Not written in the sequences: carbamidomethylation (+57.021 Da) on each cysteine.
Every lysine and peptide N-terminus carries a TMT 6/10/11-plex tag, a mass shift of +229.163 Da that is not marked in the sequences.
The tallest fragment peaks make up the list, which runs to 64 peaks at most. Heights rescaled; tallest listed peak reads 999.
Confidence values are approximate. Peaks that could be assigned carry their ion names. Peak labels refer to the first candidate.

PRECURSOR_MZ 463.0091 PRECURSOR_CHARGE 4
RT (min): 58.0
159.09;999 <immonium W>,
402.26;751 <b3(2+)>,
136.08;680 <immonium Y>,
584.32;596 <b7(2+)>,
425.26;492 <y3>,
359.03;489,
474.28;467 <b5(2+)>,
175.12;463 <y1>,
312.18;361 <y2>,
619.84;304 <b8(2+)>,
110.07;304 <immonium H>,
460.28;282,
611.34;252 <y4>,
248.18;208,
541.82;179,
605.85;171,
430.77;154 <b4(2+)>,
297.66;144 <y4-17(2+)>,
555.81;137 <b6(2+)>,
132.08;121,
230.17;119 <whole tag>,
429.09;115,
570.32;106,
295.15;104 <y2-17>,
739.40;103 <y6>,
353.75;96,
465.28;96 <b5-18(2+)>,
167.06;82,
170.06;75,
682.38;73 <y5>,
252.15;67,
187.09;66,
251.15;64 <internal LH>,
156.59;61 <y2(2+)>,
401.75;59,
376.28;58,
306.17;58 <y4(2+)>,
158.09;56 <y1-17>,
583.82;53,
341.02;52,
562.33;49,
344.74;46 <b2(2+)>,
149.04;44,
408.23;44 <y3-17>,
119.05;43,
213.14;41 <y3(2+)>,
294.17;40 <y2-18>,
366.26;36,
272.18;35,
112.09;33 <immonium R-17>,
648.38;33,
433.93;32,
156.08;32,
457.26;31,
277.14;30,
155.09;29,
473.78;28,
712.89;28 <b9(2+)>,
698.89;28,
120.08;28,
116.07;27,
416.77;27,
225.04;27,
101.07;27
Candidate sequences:
1) KTN(deam)GSYGAWLHR | 98%
PTMs: deamidation on N3
Explained intensity: 71%
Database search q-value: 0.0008
Precursor neutral mass: 1848.007 Da

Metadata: Organism: Canis lupus. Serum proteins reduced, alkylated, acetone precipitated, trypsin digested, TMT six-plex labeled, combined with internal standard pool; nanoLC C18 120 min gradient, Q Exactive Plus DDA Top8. Recorded for this sample: material: serum. The digestion used trypsin.